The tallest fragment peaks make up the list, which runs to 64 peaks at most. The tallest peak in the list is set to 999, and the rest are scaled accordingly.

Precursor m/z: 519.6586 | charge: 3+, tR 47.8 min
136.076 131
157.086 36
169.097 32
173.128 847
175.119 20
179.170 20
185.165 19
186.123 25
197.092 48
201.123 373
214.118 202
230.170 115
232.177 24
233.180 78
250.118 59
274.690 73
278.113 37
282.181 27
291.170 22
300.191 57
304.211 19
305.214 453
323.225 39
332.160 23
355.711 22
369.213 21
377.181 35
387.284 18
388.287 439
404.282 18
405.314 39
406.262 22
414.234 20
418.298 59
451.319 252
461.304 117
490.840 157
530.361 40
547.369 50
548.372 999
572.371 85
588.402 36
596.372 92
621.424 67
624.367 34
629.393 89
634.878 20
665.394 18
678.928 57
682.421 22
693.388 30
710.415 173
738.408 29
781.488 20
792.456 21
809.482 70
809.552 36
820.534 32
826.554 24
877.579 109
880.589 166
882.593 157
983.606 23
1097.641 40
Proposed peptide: SIVNYK(+304.21)PK(+304.21) - 99%
Modifications: a TMTpro tag on K6 and a TMTpro tag on K8; Mass error: -2.8 ppm; Matched intensity: 67%; Protein: Alpha-actinin-1 (ACTN1, P12814); Protein positions: 677-684; Stretches of unproven order: S1-I2
Fragment annotation: 451.32 -> y1, 548.37 -> y2, 274.69 -> y2^2, 490.84 -> y3^2, 572.37 -> y4^2, 629.39 -> y5^2, 678.93 -> y6^2, 201.12 -> b2, 300.19 -> b3, 414.23 -> b4, 530.36 -> y2-18, 282.18 -> b3-18, 173.13 -> a2, 186.12 -> int VN-28, 214.12 -> int VN, 250.12 -> int NY-28, 278.11 -> int NY, 377.18 -> int VNY, 596.37 -> int YK(+304.21), 710.42 -> int NYK(+304.21), 809.48 -> int VNYK(+304.21), 136.08 -> imm Y, 305.21 -> intact tag

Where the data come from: organism=Homo sapiens. Protease used: trypsin. These are HCD spectra acquired on Orbitrap Exploris 480.